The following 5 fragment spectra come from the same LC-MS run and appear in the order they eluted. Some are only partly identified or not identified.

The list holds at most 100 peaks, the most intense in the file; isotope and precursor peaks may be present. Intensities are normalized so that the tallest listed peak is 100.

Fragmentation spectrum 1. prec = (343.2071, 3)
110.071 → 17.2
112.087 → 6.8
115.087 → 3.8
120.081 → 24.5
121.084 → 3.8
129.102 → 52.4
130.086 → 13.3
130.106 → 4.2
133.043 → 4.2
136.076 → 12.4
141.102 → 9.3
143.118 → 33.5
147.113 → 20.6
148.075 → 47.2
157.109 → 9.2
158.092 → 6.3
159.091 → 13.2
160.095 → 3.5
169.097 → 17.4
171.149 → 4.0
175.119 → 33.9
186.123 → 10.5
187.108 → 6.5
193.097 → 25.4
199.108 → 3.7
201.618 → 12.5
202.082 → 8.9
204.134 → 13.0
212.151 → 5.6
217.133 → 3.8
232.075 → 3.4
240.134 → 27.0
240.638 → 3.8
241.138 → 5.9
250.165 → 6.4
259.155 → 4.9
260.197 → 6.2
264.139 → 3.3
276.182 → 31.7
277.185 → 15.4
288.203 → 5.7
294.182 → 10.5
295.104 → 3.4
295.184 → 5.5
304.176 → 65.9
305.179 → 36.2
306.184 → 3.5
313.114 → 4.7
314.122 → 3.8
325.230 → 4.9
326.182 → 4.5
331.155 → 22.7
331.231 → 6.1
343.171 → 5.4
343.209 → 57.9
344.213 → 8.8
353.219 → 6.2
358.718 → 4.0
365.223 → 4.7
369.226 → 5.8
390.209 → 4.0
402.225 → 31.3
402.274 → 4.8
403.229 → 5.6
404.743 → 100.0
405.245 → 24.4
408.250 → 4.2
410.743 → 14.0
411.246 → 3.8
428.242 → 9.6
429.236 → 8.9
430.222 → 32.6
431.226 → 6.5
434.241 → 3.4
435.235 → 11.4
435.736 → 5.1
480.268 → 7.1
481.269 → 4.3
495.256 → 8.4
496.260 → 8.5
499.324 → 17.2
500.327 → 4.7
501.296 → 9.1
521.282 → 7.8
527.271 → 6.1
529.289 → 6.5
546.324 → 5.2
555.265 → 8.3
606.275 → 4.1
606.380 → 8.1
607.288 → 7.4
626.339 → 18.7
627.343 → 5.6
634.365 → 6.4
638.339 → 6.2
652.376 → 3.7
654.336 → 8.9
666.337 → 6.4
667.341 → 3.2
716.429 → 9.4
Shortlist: {"[Carbamyl]-RMVVPAALK": "fair, 75%"}
Annotation: 147.11 (y1 +K), 260.20 (y2 +L), 331.23 (y3 +A), 402.27 (y4 +A), 499.32 (y5 +P), 250.17 (y5(2+)), 331.16 (b2 +[Carbamyl]-RM), 430.22 (b3 +V), 529.29 (b4 +V), 626.34 (b5 +P), 129.10 (y1-18), 130.09 (y1-17), 402.23 (a3), 501.30 (a4), 343.21 (precursor(3+)), 112.09 (immonium R-17), 130.11 (y1-18 iso1), 403.23 (a3 iso1), 431.23 (b3 iso1), 500.33 (y5 iso1), 627.34 (b5 iso1)

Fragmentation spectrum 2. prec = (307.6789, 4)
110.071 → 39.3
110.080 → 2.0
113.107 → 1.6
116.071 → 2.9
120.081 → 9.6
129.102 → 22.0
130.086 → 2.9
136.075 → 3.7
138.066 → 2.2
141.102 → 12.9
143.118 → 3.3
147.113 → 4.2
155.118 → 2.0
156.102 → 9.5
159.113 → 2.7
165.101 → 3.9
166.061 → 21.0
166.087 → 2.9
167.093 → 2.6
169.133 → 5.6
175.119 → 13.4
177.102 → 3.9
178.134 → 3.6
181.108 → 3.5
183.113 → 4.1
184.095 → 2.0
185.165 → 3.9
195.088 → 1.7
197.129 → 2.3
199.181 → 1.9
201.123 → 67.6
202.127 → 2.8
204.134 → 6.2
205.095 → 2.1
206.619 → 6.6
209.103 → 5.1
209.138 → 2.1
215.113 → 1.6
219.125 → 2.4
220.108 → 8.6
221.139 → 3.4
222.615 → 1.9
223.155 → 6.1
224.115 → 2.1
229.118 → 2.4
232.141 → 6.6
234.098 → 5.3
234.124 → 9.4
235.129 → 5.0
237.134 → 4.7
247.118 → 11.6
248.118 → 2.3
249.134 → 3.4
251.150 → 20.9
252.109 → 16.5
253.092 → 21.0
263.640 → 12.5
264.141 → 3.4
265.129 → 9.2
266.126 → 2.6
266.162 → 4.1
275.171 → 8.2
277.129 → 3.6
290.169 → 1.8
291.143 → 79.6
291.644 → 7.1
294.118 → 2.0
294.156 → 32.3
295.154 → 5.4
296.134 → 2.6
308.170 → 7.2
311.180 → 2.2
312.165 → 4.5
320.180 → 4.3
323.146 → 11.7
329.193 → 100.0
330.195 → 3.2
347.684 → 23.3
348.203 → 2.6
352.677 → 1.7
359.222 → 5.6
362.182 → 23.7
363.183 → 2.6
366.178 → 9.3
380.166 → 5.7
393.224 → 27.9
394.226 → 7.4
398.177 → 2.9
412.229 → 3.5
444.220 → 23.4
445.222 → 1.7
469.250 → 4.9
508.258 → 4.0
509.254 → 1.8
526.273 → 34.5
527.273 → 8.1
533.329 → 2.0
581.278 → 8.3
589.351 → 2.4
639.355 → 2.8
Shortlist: {"[Carbamidomethyl]-VHVPVIGGHAGK": "tentative, 45%", "VH[Carbamidomethyl]VPVIGGHAGK": "speculative, 30%"}
Annotation, assuming the first: 147.11 (y1 +K), 204.13 (y2 +G), 275.17 (y3 +A), 412.23 (y4 +H), 206.62 (y4(2+)), 469.25 (y5 +G), 526.27 (y6 +G), 263.64 (y6(2+)), 639.36 (y7 +I), 320.18 (y7(2+)), 294.16 (b2 +[Carbamidomethyl]-VH), 393.22 (b3 +V), 589.35 (b5 +PV), 130.09 (y1-17), 509.25 (y6-17), 129.10 (a1), 266.16 (a2), 252.11 (int(GGH)), 266.13 (int(GHA)), 323.15 (int(GGHA)), 110.07 (immonium H), 264.14 (y6(2+) iso1), 394.23 (b3 iso1), 527.27 (y6 iso1)

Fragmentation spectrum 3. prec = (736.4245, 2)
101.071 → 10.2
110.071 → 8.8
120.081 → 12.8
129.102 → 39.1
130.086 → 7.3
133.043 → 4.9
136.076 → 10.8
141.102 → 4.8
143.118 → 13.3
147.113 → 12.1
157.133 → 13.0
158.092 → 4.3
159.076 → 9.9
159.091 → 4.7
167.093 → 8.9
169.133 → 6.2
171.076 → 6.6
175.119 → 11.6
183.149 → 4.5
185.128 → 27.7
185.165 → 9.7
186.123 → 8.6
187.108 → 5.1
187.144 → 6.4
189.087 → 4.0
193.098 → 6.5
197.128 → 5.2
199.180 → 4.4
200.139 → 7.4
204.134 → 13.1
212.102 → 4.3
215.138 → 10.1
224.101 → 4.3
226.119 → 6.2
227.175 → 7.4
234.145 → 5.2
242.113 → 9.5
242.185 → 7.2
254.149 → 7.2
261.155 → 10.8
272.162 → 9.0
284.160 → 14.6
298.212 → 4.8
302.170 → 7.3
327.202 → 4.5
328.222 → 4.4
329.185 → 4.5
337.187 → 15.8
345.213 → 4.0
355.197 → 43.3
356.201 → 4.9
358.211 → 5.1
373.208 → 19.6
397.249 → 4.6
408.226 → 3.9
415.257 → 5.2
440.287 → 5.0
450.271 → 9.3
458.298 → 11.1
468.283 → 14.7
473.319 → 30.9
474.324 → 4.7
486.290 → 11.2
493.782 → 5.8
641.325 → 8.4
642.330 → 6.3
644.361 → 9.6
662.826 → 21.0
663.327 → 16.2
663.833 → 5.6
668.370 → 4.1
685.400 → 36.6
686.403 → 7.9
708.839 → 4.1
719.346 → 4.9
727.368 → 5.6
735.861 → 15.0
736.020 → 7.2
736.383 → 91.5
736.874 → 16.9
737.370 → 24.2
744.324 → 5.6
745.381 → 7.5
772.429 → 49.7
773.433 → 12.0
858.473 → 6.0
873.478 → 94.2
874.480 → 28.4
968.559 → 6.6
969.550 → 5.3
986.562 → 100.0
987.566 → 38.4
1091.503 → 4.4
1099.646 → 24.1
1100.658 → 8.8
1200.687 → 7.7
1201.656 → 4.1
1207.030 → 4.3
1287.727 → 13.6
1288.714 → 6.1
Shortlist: unidentified

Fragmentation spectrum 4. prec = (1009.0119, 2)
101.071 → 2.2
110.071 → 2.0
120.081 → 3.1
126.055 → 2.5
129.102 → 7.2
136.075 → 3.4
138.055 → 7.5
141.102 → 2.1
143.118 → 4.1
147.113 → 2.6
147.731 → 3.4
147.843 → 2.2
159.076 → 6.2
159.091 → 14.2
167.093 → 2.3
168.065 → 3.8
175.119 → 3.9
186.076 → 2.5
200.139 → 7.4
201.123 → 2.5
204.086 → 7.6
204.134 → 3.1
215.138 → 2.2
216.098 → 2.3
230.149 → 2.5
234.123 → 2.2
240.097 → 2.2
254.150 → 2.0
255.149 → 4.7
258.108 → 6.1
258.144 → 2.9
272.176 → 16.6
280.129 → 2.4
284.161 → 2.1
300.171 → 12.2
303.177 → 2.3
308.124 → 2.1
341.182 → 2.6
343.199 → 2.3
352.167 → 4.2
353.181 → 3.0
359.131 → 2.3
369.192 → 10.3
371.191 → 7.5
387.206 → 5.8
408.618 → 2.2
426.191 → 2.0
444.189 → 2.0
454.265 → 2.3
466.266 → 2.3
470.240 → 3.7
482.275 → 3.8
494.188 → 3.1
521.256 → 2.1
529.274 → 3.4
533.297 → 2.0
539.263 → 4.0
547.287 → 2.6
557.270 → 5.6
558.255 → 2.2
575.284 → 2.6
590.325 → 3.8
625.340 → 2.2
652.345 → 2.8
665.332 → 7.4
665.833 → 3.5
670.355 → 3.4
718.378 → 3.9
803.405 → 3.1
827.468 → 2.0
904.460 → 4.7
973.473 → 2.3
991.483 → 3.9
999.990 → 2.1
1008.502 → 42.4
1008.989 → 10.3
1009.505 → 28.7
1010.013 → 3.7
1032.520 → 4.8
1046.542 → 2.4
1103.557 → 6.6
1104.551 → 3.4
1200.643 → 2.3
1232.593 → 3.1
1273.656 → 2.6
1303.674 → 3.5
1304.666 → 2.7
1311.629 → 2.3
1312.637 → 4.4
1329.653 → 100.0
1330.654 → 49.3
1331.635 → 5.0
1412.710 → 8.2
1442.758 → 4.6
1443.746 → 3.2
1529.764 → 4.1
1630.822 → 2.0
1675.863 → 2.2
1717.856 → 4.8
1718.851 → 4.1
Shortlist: none found

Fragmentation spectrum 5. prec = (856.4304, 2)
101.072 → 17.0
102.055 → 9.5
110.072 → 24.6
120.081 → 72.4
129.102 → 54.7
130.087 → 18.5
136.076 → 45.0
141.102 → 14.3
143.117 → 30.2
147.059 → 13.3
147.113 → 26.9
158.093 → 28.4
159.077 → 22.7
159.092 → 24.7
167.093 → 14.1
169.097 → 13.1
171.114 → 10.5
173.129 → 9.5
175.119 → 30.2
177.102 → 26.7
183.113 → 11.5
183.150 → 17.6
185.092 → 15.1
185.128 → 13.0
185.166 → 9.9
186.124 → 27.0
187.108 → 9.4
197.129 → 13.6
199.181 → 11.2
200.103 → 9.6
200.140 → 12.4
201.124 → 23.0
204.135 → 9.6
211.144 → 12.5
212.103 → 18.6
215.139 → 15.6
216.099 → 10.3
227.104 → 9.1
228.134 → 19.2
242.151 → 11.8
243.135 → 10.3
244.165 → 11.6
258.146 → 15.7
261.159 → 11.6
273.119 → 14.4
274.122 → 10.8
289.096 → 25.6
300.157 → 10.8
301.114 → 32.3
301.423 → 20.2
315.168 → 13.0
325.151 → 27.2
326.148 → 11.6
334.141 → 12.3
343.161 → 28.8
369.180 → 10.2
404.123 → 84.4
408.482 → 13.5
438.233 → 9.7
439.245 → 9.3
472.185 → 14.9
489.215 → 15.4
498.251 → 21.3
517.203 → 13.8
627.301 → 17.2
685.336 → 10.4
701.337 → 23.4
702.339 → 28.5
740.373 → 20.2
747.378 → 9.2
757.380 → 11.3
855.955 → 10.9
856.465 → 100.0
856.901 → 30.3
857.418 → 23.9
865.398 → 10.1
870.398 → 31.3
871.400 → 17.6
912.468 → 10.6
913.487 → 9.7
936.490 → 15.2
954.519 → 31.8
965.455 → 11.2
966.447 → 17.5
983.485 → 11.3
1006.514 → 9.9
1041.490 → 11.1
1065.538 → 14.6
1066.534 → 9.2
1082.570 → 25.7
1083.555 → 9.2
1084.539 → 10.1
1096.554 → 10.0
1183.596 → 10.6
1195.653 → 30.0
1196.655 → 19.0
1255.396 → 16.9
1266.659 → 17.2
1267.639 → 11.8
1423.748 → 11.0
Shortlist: {"[Carbamyl]-MNDILQTLLESTYK": "good, 90%"}
Order not fixed by the main ion series: M1-N2, T7-L8, S11-Y13
Annotation: 147.11 (y1 +K), 498.25 (y4 +STY), 627.30 (y5 +E), 740.37 (y6 +L), 954.52 (y8 +TL), 1082.57 (y9 +Q), 1195.65 (y10 +L), 1423.75 (y12 +DI), 289.10 (b2 +[Carbamyl]-MN), 404.12 (b3 +D), 517.20 (b4 +I), 129.10 (y1-18), 130.09 (y1-17), 936.49 (y8-18), 1065.54 (y9-17), 147.06 (a1), 489.22 (a4), 343.16 (int(NDI)), 101.07 (immonium Q), 102.06 (immonium E), 136.08 (immonium Y), 1066.53 (y9-17 iso1), 1196.66 (y10 iso1)

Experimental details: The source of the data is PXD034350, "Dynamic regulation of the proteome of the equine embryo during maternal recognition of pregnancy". The sample was prepared from Equus caballus. The protein sample was treated with trypsin for digestion. Instrument: Q Exactive HF; fragmentation: HCD.